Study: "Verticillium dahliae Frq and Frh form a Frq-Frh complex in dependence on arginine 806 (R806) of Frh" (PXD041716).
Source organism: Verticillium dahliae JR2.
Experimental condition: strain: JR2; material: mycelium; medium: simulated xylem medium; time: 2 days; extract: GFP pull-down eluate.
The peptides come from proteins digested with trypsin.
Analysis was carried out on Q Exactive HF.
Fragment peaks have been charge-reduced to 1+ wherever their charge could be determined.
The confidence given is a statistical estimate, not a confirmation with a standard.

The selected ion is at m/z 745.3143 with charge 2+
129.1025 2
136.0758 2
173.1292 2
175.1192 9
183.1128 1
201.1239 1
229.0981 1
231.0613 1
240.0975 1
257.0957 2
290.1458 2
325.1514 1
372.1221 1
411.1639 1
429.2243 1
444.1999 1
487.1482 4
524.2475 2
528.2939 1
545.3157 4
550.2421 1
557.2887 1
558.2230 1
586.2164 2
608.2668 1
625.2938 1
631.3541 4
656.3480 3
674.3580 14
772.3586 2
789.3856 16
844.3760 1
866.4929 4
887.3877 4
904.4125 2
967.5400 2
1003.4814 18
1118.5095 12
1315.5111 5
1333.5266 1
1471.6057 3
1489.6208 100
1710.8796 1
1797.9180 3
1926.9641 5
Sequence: C(pyrocam)LDDVDDEVRDR
Confidence: moderate, 75%
Neutral mass: 1488.614 Da
Marked peaks:
precursor 1489.62
y8 1003.48
y6 789.39
y5 674.36
y9 1118.51
y1 175.12
b11 1315.51
y4 545.32
b4 487.15
y7-NH3 887.39
y5-H2O 656.35
y7 904.41
y6-NH3 772.36
b2 257.10
b5 586.22
y2 290.15
a2 229.10
b3 372.12
y10-H2O++ 608.27
y3-NH3 429.22
internal DD 231.06
y7-NH3++ 444.20
y4-NH3 528.29
a5 558.22